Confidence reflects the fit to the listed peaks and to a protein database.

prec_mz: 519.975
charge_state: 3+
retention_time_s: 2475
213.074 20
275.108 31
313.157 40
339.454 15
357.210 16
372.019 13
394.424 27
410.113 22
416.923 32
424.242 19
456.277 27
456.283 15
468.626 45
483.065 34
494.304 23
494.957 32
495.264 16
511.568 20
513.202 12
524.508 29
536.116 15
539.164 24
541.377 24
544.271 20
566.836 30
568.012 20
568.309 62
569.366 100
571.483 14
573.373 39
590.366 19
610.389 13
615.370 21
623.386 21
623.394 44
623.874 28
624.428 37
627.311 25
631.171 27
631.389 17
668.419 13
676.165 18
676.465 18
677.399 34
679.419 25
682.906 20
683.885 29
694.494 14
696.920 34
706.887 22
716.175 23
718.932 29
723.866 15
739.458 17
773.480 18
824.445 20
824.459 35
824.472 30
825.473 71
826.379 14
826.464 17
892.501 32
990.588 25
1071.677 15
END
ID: KDVIIPAKPPVSFF [good, 90%]
PTMs: none | Calculated monoisotopic mass: 1556.8967 Da | Matched intensity: 16% | Bond coverage: 5 of 13 | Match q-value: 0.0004 | Species: Mus musculus | Residues whose order the peaks leave open: K1-I4, A7-S12
Peak annotations: 313.157 -> y2; 456.283 -> b4; 541.377 -> a5; 569.366 -> b5; 623.386 -> b12++; 696.920 -> b13++; 892.501 -> y8

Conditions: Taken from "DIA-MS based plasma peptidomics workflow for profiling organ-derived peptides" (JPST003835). The sample was taken from Mus musculus. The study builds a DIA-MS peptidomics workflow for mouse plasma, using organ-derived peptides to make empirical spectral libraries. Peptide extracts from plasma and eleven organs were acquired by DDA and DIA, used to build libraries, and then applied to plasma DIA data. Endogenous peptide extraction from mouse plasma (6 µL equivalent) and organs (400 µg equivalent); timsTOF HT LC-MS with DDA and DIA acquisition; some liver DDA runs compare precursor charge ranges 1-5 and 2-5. Sample details: material: liver; extract: endogenous peptide extract. The peptides were analyzed without enzymatic digestion. MS used: timsTOF HT.